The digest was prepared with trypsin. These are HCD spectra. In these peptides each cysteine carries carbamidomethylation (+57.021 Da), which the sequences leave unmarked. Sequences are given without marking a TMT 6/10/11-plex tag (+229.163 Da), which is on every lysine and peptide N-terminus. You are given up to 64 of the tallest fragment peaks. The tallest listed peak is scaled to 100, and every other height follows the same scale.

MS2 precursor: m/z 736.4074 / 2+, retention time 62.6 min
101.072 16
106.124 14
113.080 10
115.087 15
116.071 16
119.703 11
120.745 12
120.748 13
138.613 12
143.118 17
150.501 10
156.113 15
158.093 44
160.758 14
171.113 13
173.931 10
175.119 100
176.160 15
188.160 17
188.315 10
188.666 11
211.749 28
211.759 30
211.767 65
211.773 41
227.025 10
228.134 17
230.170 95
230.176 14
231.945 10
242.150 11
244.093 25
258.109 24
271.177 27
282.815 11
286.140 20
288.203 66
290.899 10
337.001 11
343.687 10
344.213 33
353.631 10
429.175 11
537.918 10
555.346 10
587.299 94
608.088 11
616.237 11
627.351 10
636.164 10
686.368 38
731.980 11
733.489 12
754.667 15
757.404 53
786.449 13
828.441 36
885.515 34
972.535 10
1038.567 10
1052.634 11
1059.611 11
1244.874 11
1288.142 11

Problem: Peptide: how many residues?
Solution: The peptide has 11 residues.

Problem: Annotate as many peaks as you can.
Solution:
175.119,y1
230.170,tag ion
587.299,b3
288.203,y2
757.404,b5
158.093,y1-NH3
686.368,b4
828.441,b6
885.515,y8
344.213,b1
271.177,y2-NH3
286.140,int. DVA
101.072,immonium Q
786.449,y7
242.150,int. VAA
627.351,y5-NH3

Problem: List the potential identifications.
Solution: NQDVAAVQEIR
Certainty: near certain, 99%